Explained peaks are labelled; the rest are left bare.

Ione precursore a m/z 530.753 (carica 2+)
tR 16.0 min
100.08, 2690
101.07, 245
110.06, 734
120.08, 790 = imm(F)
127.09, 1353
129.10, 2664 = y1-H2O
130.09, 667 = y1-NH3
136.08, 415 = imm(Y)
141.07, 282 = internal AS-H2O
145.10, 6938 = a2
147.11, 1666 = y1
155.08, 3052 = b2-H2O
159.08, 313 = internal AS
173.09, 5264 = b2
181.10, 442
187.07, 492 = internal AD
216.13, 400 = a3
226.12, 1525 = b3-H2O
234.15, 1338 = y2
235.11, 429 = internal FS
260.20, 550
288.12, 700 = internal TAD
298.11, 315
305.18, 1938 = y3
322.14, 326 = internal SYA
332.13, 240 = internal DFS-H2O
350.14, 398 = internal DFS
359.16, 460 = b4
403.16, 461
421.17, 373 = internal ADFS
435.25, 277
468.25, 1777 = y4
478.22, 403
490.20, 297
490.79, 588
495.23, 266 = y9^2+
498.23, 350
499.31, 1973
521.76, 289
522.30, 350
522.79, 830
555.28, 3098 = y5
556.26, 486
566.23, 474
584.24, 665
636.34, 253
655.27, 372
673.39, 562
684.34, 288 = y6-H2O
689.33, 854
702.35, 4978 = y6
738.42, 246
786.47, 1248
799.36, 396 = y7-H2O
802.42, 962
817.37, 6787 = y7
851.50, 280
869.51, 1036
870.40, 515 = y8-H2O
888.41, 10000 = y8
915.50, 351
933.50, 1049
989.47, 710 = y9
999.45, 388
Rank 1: ATADFSYASK (high, 99%)
Modified residues: none
Formula: C47H69N11O17
Protein match: Methyl-coenzyme M reductase subunit alpha (mcrA, Q6LWZ5)
Cleavage: one end was not made by the enzyme

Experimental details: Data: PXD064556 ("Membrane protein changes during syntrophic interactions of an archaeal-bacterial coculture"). Organisms in this study: Nitratidesulfovibrio vulgaris str. Hildenborough and Methanococcus maripaludis S2. Conditions of this sample: treatment: monoculture; material: whole cells; medium: CCMA medium, anaerobic, 37 °C; time: stationary phase. Cleaved with trypsin. Acquisition details: instrument Orbitrap Exploris 480, fragmentation HCD.